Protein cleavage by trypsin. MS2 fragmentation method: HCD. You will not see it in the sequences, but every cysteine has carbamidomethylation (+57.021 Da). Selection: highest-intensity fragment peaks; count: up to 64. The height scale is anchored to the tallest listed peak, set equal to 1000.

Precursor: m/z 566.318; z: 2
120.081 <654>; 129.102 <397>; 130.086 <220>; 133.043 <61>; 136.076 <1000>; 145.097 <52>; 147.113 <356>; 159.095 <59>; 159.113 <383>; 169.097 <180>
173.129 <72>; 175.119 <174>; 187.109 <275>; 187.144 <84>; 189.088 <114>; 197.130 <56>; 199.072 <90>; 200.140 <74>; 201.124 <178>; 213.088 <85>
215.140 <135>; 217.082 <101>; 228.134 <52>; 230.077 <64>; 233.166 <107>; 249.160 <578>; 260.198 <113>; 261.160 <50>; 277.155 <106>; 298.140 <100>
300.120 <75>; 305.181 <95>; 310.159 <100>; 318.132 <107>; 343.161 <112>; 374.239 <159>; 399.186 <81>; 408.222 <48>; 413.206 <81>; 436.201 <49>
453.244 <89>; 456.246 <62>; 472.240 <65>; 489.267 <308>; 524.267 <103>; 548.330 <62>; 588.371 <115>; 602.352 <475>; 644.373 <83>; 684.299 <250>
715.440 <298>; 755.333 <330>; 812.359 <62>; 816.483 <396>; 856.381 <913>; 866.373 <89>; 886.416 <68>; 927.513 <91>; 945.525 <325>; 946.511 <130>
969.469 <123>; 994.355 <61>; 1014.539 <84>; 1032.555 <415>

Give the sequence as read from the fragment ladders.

A neutral mass of 1130.621 Da follows from the precursor at m/z 566.318 with charge 2+.

y-ion ladder, read starting at the C-terminus, from H2O plus a proton (19.018):
y1 147.113: +128.095 = K
y2 260.198: +113.085 = L/I
y3 374.239: +114.041 = N
y4 489.267: +115.028 = D
y5 602.352: +113.085 = L/I
y6 715.440: +113.088 = L/I
y7 816.483: +101.043 = T
y8 945.525: +129.042 = E
y9 1032.555: +87.030 = S
Remaining mass between the last y ion and MH+: 99.07 = V

The peptide that matches is VSETLLDNLK, with a calculated mass of 1130.618 Da. The steps do not tell L from I, so the letters chosen there are not shown by the ladders.

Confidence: 99%
Peak annotations:
y1-H2O	129.102
y1-NH3	130.086
y1	147.113
a2	159.113
b2-H2O	169.097
b2	187.109
y2	260.198
b3-H2O	298.140
internal SET-H2O	300.120
internal SET	318.132
internal LDN	343.161
y3	374.239
b4-H2O	399.186
internal LLDN	456.246
y4-NH3	472.240
y4	489.267
y5	602.352
y6	715.440
y7	816.483
y8-H2O	927.513
y8	945.525
y9-H2O	1014.539
y9	1032.555
Probable co-eluting peptide: YLTACAMFR/2 at m/z 566.77, with y1 175.119, b2 277.155, y4 524.267, y5 684.299, y6 755.333, y7 856.381, y8 969.469